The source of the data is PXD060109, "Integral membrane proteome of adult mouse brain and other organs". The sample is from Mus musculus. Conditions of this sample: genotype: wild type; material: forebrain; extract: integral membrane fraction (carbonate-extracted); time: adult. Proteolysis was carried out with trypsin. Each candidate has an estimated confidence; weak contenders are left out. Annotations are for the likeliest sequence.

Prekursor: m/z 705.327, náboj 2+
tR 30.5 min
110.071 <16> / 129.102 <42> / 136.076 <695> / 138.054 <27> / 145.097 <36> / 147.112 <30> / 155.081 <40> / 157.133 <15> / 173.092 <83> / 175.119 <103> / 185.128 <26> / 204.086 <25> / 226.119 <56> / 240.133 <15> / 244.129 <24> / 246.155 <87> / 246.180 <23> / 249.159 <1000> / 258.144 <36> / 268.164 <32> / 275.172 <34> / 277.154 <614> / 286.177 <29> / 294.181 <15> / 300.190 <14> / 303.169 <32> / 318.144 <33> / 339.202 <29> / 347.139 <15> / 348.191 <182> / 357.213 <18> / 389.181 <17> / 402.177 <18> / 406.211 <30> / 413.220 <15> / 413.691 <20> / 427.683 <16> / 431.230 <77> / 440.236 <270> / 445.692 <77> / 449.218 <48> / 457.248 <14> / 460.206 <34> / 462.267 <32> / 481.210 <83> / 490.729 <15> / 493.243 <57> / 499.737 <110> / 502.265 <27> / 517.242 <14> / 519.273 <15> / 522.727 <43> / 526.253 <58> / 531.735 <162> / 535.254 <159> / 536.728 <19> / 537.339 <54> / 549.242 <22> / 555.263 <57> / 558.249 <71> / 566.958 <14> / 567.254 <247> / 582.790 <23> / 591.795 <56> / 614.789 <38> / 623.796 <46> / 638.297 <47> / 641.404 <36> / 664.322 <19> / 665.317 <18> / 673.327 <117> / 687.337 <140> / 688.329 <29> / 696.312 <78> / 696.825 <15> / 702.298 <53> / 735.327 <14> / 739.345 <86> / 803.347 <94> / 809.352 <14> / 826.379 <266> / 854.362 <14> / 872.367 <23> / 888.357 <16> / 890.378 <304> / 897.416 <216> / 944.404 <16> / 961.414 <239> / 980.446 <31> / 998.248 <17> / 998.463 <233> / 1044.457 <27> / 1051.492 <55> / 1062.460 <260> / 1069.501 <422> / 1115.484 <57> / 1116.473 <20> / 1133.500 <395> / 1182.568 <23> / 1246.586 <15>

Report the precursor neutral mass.
Mass (neutral) 1408.639 Da, computed as (m/z − 1.00728) × 2.

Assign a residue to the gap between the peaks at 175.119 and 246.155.
The two peaks differ by 71.036; this matches alanine (A), residue mass 71.037.

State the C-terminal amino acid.
Arginine (R)

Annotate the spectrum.
immonium H (110.071), immonium Y (136.076), internal AT-CO (145.097), internal AT-H2O (155.081), internal LA-CO (157.133), internal AT (173.092), y1 (175.119), internal LA (185.128), internal ATA-H2O (226.119), internal ATA (244.129), y2 (246.155), a2 (249.159), internal LAT-H2O (268.164), b2 (277.154), internal LAT (286.177), b3 (348.191), internal LATA (357.213), y6++ (402.177), y7-CH4SO++ (413.691), b4-H2O (431.230), y3 (440.236), y7++ (445.692), y8++ (481.210), y9-CH4SO++ (499.737), b5-H2O (502.265), y9-H2O++ (522.727), y9++ (531.735), y10-CH4SO++ (535.254), y4 (555.263), y10-H2O++ (558.249), y10++ (567.254), y11-CH4SO++ (591.795), y11-H2O++ (614.789), y11++ (623.796), y5-CH4SO (638.297), precursor-CH4SO++ (673.327), y5 (702.298), y6-CH4SO (739.345), y6 (803.347), y7-CH4SO (826.379), y7-H2O (872.367), y7 (890.378), y8-CH4SO (897.416), y8 (961.414), y9-CH4SO (998.463), y9-H2O (1044.457), y9 (1062.460), y10-CH4SO (1069.501), y10-H2O (1115.484), y10-NH3 (1116.473), y10 (1133.500), y11 (1246.586)

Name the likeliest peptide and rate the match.
1. YLATASTM(+15.99)DH(+57.02)AR | fairly confident